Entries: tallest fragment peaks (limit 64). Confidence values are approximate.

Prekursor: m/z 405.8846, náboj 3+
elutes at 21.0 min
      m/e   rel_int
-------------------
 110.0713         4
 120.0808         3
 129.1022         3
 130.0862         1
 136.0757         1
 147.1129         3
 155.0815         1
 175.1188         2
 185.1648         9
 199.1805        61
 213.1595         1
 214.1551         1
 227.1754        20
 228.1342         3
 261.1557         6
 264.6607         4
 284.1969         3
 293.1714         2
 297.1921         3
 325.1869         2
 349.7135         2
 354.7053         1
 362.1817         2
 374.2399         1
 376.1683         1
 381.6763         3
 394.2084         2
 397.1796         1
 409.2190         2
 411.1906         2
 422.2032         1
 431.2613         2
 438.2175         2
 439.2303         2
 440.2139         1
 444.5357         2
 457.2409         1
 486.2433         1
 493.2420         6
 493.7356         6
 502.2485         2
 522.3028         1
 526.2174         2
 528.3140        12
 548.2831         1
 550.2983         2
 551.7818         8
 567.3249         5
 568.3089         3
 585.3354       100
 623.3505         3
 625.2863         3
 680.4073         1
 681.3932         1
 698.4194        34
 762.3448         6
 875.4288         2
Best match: LVQIHVDTM[Dioxidation]K (fairly confident)
Mods: dioxidation on M9
Error: -0.8 ppm
Explained intensity: 18%
Organism: Homo sapiens
Neutral mass: 1214.632 Da
Order taken from the database: T8-M9
Ion assignments: 147.1129 -> y1, 411.1906 -> y3, 526.2174 -> y4, 625.2863 -> y5, 762.3448 -> y6, 381.6763 -> y6^2+, 875.4288 -> y7, 438.2175 -> y7^2+, 502.2485 -> y8^2+, 551.7818 -> y9^2+, 213.1595 -> b2, 129.1022 -> y1-H2O, 130.0862 -> y1-NH3, 493.2420 -> y8-H2O^2+, 493.7356 -> y8-NH3^2+, 185.1648 -> a2, 110.0713 -> Imm-H

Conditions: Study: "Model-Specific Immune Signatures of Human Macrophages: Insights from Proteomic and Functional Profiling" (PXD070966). Derived from Homo sapiens. The protease here was trypsin. The peptide ions were fragmented by HCD; the mass spectrometer was Orbitrap Exploris 480.